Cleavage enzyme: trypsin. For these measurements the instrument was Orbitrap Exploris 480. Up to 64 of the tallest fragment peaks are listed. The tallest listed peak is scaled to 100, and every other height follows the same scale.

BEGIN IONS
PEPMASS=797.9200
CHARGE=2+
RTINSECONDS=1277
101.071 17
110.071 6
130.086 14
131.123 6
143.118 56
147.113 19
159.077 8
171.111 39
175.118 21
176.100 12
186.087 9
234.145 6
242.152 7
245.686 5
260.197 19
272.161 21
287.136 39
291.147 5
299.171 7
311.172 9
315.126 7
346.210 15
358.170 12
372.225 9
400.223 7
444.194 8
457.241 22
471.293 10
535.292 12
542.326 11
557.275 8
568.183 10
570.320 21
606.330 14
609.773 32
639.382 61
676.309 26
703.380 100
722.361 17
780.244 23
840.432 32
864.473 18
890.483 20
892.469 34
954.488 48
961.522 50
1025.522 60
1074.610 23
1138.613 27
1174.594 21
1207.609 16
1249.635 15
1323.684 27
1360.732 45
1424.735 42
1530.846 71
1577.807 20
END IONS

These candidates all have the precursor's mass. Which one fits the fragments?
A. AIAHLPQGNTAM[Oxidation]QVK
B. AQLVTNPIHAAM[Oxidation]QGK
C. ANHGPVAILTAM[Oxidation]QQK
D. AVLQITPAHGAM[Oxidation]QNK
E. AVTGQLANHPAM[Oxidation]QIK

Choose E, AVTGQLANHPAM[Oxidation]QIK. Matched b and y ions stand at 1 for A, 1 for B, 3 for C, 3 for D and 17 for E.

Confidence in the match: 99%
Peak annotations:
y1	147.113
y2	260.197
y4	535.292
y5	606.330
y6	703.380
y7	840.432
y8	954.488
y9	1025.522
y10	1138.613
y12	1323.684
y13	1424.735
b2	171.111
b3	272.161
b5	457.241
b6	570.320
b9	892.469
b12	1207.609
y1-NH3	130.086
y4-CH4SO	471.293
y6-CH4SO	639.382
y8-CH4SO	890.483
y9-CH4SO	961.522
y10-CH4SO	1074.610
y11-NH3	1249.635
y13-CH4SO	1360.732
b4-H2O	311.172
a2	143.118
a9	864.473
internal TG	159.077
internal GQ	186.087
internal QL	242.152
internal TGQ	287.136
internal GQL	299.171
internal TGQL	400.223
internal PAM[Oxidation]Q	444.194
internal PAM[Oxidation]QI	557.275
imm Q	101.071
imm H	110.071